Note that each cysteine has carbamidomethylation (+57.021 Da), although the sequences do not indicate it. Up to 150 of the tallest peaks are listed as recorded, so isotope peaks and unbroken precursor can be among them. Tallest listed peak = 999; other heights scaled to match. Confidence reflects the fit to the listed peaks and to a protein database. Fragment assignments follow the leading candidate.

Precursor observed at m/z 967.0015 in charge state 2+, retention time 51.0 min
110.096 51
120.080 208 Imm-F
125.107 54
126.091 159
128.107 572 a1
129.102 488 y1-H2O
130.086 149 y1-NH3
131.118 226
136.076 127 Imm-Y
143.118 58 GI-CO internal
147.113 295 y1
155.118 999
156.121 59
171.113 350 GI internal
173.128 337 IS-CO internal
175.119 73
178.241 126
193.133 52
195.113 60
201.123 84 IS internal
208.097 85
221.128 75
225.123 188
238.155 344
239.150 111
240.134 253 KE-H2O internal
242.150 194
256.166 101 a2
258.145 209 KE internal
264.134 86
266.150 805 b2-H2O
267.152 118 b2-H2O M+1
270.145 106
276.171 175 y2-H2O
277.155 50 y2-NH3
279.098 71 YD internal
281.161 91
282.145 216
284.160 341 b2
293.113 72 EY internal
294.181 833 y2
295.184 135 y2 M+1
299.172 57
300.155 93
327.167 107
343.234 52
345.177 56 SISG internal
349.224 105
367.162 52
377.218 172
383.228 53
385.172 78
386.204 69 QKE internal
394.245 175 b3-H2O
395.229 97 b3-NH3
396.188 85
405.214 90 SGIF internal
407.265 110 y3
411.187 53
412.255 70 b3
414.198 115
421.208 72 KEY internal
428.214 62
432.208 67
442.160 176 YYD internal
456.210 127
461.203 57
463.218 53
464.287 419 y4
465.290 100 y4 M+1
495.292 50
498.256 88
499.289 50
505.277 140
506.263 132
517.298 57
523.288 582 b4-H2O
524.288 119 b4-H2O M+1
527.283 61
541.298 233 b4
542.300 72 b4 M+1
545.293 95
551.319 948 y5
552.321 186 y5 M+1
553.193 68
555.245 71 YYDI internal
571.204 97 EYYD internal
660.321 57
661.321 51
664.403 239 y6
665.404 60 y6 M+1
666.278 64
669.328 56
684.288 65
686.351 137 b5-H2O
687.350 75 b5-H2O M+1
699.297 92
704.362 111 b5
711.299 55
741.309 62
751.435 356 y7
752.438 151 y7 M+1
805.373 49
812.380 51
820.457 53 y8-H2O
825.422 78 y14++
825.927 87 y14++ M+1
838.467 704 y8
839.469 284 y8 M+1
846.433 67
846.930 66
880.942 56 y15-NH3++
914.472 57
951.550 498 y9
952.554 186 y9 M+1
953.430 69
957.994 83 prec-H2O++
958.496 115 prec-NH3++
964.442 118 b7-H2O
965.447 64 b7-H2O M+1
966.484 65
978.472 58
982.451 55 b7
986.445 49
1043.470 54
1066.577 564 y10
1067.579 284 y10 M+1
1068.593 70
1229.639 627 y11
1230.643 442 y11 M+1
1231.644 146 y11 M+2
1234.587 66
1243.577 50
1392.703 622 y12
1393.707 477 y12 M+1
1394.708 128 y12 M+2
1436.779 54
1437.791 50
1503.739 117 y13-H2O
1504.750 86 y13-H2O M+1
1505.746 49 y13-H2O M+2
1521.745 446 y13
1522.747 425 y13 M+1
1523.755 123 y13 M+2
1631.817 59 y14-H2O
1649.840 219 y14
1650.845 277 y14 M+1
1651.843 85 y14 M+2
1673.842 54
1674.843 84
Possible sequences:
#1 (+42.01)-LQKEYYDISSISGIFK | favoured, 75%
#2 LQK(+42.01)EYYDISSISGIFK | outside chance, 10%
The site of the modification is ambiguous.

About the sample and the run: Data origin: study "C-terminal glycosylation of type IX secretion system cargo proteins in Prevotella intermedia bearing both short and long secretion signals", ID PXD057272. The material is from Prevotella intermedia ATCC 25611 = DSM 20706. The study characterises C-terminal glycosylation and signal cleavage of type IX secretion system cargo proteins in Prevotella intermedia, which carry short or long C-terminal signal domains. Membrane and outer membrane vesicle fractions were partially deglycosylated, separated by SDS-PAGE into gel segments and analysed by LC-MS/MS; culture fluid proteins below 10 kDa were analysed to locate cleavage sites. Sample details: strain: ATCC 25611; medium: brain-heart infusion and tryptic soy broth with hemin, vitamin K and cysteine; time: 24 h growth. Protein cleavage by trypsin. The instrument used was Orbitrap Fusion Lumos.